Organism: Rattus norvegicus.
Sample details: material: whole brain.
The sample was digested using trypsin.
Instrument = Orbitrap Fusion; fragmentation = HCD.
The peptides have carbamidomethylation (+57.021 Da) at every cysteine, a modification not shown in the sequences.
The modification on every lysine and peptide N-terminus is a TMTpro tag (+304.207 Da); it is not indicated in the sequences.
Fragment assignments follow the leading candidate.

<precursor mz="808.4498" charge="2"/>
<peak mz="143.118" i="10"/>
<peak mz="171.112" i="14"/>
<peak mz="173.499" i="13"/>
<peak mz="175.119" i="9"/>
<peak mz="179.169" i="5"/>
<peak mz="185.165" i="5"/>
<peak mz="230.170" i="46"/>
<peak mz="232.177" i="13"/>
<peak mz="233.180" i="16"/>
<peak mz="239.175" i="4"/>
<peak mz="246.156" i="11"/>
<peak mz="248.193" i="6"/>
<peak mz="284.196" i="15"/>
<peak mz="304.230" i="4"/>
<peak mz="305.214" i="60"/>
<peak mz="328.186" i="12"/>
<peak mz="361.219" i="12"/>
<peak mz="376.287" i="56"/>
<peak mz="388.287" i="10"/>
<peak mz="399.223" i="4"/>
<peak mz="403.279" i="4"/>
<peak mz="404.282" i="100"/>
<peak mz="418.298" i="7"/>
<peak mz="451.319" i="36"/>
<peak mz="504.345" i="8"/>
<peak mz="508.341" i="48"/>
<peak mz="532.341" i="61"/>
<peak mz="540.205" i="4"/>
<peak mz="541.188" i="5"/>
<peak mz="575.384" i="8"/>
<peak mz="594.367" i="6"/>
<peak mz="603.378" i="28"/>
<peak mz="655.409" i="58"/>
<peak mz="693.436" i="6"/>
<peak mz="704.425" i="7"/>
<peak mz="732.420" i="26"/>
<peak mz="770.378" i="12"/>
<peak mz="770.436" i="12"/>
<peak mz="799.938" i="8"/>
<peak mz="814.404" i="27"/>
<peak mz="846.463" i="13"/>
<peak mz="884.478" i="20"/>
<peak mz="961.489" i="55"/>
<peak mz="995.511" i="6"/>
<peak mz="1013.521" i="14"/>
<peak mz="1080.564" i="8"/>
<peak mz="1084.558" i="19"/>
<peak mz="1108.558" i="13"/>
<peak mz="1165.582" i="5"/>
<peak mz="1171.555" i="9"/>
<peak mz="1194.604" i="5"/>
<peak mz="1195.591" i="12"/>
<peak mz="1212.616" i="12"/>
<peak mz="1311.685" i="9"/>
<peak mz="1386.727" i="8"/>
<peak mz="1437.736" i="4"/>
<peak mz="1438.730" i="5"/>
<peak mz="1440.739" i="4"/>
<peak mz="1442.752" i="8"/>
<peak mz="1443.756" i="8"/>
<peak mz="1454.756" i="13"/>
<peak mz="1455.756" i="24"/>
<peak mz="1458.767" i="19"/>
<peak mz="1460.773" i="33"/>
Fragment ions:
451.32  y1 +K
508.34  y2 +G
655.41  y3 +F
770.44  y4 +D
884.48  y5 +N
1013.52  y6 +E
1084.56  y7 +A
1212.62  y8 +Q
404.28  b1 +V
532.34  b2 +Q
603.38  b3 +A
732.42  b4 +E
846.46  b5 +N
961.49  b6 +D
1108.56  b7 +F
1165.58  b8 +G
995.51  y6-H2O
1194.60  y8-H2O
1195.59  y8-NH3
376.29  a1
504.35  a2
575.38  a3
704.43  a4
1080.56  a7
799.94  precursor-NH3(2+)
305.21  tag ion
Best match: VQAENDFGK (secure)
Modifications: only the fixed ones | Molecular formula: C59[13C]14H116N14[15N]4O22 | Precursor error: -0.8 ppm | Explained intensity: 62% | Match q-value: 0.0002 | Protein: Neurofascin (Nfasc, P97685) | Protein's organism: Rattus norvegicus | Measured neutral mass: 1614.885 Da | Order taken from the database: none